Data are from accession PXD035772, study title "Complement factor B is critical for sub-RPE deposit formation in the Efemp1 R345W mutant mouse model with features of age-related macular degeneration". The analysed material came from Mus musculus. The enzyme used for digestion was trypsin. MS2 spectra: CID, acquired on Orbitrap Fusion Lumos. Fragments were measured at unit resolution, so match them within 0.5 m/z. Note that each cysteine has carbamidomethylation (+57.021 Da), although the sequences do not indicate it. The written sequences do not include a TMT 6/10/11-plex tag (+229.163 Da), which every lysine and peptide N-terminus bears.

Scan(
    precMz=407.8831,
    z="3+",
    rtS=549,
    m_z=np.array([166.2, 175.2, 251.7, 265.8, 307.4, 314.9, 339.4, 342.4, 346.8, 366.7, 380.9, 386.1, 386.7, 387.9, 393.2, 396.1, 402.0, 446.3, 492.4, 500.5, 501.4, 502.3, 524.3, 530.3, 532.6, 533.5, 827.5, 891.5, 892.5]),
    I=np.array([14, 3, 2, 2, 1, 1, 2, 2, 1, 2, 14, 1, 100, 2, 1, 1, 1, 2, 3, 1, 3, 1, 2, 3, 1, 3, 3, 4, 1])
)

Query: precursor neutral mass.
That works out to 1220.627 Da: (m/z − 1.00728) × 3.

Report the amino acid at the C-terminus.
The residue is arginine (R).

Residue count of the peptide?
7 residues.

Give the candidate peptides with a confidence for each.
YHM[+15.9949]VDRR 99%

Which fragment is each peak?
175.2 y1+ | 166.2 y2++ | 530.3 b2+ | 891.5 b5+ | 524.3 b6++ | 892.5 b5+ M+1

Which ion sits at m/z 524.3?
At m/z 524.3: b6++, corresponding to the first 6 residues (YHMVDR), charge 2+.

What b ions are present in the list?
b2, b5 and b6.